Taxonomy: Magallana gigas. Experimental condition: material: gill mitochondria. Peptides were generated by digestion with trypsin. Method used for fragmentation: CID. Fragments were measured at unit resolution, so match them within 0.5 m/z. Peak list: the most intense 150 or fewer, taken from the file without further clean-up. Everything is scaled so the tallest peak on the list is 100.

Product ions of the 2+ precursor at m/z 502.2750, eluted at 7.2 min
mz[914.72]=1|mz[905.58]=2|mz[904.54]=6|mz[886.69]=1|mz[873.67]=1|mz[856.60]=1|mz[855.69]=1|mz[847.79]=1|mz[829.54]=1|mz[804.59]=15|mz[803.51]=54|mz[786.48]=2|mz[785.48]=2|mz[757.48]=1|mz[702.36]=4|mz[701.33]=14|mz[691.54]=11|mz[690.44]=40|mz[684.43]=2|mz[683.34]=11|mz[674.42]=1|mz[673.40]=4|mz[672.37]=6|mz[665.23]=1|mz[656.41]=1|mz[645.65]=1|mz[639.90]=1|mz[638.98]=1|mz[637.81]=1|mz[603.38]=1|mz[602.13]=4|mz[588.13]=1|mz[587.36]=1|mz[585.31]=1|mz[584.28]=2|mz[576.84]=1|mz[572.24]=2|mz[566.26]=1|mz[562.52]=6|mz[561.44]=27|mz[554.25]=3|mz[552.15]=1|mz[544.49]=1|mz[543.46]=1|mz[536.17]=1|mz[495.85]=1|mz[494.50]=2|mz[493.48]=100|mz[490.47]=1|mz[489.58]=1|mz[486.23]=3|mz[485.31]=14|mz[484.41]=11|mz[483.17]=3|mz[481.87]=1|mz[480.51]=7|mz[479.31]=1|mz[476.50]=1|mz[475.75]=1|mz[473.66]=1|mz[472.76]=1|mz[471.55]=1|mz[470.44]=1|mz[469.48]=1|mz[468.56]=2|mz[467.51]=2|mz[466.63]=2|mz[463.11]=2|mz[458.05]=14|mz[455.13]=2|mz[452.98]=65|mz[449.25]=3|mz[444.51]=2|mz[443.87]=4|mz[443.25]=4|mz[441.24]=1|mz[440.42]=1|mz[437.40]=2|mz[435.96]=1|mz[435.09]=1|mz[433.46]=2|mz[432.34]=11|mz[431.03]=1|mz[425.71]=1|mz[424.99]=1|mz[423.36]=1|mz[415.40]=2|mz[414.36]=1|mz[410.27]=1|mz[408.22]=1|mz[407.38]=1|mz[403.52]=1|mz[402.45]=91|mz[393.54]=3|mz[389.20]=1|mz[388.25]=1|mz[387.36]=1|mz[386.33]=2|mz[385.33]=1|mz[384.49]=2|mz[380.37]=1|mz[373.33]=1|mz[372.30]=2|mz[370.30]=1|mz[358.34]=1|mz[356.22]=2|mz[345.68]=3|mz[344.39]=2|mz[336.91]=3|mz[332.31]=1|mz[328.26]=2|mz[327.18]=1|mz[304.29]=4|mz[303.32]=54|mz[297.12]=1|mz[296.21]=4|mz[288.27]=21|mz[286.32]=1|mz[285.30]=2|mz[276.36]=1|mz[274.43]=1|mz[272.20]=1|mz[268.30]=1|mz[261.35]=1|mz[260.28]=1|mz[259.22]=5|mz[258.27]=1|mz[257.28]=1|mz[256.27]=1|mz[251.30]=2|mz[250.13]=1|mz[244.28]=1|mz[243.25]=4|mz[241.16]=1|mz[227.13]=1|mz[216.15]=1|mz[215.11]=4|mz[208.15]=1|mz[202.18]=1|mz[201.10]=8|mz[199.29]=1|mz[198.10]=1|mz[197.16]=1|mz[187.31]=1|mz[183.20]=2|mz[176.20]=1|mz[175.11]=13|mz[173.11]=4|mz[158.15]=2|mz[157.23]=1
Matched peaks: 175.11 (y1 +R), 303.32 (y2 +K), 432.34 (y3 +E), 561.44 (y4 +E), 690.44 (y5 +E), 803.51 (y6 +L), 402.45 (y6^2+), 904.54 (y7 +T), 452.98 (y7^2+), 201.10 (b2 +VT), 443.25 (b4 +LE), 572.24 (b5 +E), 701.33 (b6 +E), 285.30 (y2-18), 672.37 (y5-18), 183.20 (b2-18), 296.21 (b3-18), 683.34 (b6-18), 173.11 (a2), 493.48 (precursor-18^2+), 433.46 (y3 isotope), 562.52 (y4 isotope), 684.43 (b6-18 isotope), 691.54 (y5 isotope), 702.36 (b6 isotope), 804.59 (y6 isotope), 905.58 (y7 isotope)
Candidates, best first:
* VTLEEEKR: 0.99
Modified residues: none
Elemental formula: C42H74N12O16
Calculated mass: 1002.5346 Da
Bonds covered: 7 of 7
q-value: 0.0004
Precursor neutral mass: 1002.535 Da
Order not shown by the fragments: none